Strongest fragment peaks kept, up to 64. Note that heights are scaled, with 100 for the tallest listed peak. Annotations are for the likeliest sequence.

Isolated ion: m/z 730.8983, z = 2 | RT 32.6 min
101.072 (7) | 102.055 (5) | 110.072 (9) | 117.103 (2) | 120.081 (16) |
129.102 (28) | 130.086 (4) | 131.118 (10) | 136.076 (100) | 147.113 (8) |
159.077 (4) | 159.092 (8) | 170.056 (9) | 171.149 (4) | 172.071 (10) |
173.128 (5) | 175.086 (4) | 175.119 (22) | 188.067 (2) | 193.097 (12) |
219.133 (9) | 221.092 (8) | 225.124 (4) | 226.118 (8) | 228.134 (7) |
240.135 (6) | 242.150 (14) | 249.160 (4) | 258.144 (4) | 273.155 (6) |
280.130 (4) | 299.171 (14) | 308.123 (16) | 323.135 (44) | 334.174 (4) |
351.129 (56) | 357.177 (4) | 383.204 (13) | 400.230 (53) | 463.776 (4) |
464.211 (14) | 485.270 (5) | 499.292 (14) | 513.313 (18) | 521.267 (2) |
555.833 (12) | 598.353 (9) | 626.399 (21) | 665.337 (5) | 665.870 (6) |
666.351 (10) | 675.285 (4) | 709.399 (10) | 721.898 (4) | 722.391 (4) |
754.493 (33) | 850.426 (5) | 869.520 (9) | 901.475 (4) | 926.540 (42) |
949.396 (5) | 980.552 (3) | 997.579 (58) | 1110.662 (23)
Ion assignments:
* 136.076 = imm Y
* 997.579 = y9
* 351.129 = b3
* 400.230 = y3
* 323.135 = a3
* 926.540 = y8
* 754.493 = y6
* 1110.662 = y10
* 175.119 = y1
* 626.399 = y5
* 513.313 = y4
* 242.150 = internal LAG
* 464.211 = b4
* 499.292 = y9++
* 383.204 = y3-NH3
* 193.097 = internal GY-CO
* 555.833 = y10++
* 869.520 = y7
* 170.056 = b2-H2O
* 226.118 = internal PQ
* 221.092 = internal GY
* 101.072 = imm Q
* 665.870 = y12++
* 357.177 = internal LAGD
* 463.776 = y8++
* 334.174 = internal GYL
* 980.552 = y9-NH3
* 188.067 = b2
Proposed peptide: [+43.0058]-SGYLAGDKLLPQR
Chance of being right: 99%
Elemental formula: C64H105N19O20; Theoretical neutral mass: 1459.7783 Da; Error: +2.5 ppm; Bonds covered: 11 of 12; Organism: Homo sapiens; Measured neutral mass: 1459.782 Da

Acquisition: Biological source: Homo sapiens. Sample details: material: lung tissue; clinical group: lung squamous cell carcinoma tumor; method: label-free LC-MS/MS, Q Exactive, basic reversed-phase fractionation; fraction: bRPLC fraction 08. The proteins were cleaved with trypsin. Fragmentation used: HCD.